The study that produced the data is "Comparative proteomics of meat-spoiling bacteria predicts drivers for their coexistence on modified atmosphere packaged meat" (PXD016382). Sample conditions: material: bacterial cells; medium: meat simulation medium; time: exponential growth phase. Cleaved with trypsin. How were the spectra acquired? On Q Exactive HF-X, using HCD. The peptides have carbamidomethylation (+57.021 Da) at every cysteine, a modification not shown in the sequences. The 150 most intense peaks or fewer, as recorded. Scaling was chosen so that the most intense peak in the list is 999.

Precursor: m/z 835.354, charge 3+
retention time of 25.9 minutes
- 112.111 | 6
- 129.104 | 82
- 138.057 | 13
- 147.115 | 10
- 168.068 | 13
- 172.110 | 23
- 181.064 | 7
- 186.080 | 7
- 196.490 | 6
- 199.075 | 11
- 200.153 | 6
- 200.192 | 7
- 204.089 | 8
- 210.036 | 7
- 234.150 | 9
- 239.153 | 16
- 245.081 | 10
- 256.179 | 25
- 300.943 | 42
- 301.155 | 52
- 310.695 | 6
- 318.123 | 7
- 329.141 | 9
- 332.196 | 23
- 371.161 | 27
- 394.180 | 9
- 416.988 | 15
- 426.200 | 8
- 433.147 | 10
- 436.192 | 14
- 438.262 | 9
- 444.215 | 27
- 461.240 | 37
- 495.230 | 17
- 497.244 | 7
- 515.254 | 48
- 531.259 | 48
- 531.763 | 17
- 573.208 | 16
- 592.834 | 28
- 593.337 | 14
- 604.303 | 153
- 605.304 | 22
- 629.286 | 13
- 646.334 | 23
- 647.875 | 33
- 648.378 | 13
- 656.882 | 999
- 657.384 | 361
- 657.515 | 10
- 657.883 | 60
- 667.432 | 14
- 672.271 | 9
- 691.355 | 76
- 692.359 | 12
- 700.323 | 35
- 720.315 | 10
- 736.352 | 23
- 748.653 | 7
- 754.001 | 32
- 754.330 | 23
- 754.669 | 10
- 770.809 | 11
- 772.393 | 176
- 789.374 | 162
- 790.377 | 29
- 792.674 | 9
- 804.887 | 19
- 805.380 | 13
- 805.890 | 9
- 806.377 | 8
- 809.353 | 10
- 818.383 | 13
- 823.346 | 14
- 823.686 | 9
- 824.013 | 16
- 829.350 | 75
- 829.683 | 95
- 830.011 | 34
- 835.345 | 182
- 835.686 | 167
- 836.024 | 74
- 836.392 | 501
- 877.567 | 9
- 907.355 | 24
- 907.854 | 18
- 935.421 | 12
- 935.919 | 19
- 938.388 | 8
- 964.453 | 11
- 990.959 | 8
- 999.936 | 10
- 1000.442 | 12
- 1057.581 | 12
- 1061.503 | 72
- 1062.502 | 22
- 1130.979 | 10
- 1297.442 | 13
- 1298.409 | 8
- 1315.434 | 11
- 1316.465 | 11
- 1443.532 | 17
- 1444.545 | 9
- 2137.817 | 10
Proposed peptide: EDTCETCHGN(-nh3)GAKPGTDPVTCSK, probability 0.35
Ions assigned: 129.10: y1-H2O, 147.12: y1, 234.15: y2, 245.08: b2, 394.18: y3, 495.23: y4, 531.26: y10^2, 531.76: y10^2 iso1, 691.36: y6, 692.36: y6 iso1, 720.32: y20^3, 736.35: y15^2, 754.00: y21^3, 754.33: y21^3 iso1, 754.67: y21^3 iso2, 770.81: b14^2, 804.89: y16^2, 829.35: precursor-H2O^3, 829.68: precursor-H2O^3 iso1, 830.01: precursor-H2O^3 iso2, 907.36: b17^2, 907.85: b17^2 iso1, 935.42: y18^2, 935.92: y18^2 iso1, 964.45: y9, 990.96: y19-H2O^2, 999.94: y19^2, 1000.44: y19^2 iso1, 1061.50: y10, 1062.50: y10 iso1, 1297.44: b12-H2O, 1298.41: b12-NH3, 1315.43: b12, 1443.53: b13, 1444.55: b13 iso1